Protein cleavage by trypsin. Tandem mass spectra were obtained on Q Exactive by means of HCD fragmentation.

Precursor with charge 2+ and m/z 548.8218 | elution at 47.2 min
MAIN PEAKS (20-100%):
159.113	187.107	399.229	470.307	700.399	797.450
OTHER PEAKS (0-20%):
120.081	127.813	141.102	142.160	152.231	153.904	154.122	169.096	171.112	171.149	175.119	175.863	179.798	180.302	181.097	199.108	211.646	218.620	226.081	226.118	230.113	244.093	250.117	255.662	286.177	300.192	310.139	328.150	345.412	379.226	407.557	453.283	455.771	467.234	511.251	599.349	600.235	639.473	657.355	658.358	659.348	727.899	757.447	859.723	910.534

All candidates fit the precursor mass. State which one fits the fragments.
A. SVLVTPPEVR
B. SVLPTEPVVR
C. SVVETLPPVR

B - SVLPTEPVVR. Tally of matched b and y ions: 7 for A, 10 for B and 5 for C.

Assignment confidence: high
Matched peaks: a2 = 159.11 | b2-18 = 169.10 | int PT-28 = 171.11 | y1 = 175.12 | int PT-18 = 181.10 | b2 = 187.11 | int PT = 199.11 | b3 = 300.19 | int PTE-18 = 310.14 | int PTE = 328.15 | y7^2 = 399.23 | y4-17 = 453.28 | y8^2 = 455.77 | y4 = 470.31 | y5 = 599.35 | y6 = 700.40 | y7 = 797.45 | y8 = 910.53